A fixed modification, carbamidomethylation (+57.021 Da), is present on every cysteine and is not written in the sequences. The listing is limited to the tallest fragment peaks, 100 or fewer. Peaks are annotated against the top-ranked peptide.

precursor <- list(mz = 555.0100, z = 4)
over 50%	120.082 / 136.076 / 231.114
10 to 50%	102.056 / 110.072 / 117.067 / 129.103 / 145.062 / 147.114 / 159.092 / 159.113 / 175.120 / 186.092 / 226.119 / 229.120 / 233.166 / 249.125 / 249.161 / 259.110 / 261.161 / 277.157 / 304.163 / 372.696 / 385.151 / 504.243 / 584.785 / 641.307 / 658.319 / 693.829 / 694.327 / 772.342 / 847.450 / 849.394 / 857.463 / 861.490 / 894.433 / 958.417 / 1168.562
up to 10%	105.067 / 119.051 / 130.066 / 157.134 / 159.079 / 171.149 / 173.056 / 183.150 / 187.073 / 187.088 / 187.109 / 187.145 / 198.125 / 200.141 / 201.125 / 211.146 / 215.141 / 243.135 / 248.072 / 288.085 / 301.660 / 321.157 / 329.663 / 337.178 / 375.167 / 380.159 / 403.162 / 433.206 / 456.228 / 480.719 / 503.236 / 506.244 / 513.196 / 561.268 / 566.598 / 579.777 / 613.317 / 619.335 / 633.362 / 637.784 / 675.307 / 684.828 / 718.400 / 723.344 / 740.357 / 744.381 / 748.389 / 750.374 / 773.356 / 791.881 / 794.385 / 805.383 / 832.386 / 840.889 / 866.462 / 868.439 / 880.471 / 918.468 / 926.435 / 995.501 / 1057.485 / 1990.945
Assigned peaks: 175.120 (y1), 304.163 (y2), 433.206 (y3), 504.243 (y4), 641.307 (y5), 321.157 (y5++), 772.342 (y6), 958.417 (y7), 1168.562 (y9), 584.785 (y9++), 791.881 (y13++), 849.394 (y14++), 566.598 (y14+++), 723.344 (b13++), 840.889 (y14-NH3++), 259.110 (b2-H2O), 403.162 (b4-H2O), 102.056 (a1), 249.125 (a2), 288.085 (N[+0.9840]GD internal), 110.072 (Imm-H), 120.082 (Imm-F), 159.092 (Imm-W)
Candidate: EFGSVN[+0.9840]GDNKPIWMHAEER
Confidence: 98%
Other candidates: none in contention
Modified residues: deamidation on N6 | Molecular formula: C96H141N27O32S | Calculated mass: 2215.9957 Da | Error: +6.9 ppm | Share of listed intensity explained: 37% | Backbone bonds with an ion: 10 of 18 | Neutral mass: 2216.011 Da | Residues whose order the peaks leave open: E1-V5, G7-K10, P11-I12
Probable second peptide in the scan: LFEVIETEK/2 at m/z 554.30, with 147.114 (y1), 261.161 (b2), 506.244 (y4), 619.335 (y5), 718.400 (y6), 847.450 (y7)

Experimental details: The sample was sourced from Homo sapiens. The sample: material: cell line. The digest was prepared with trypsin. The experiment used HCD for fragmentation.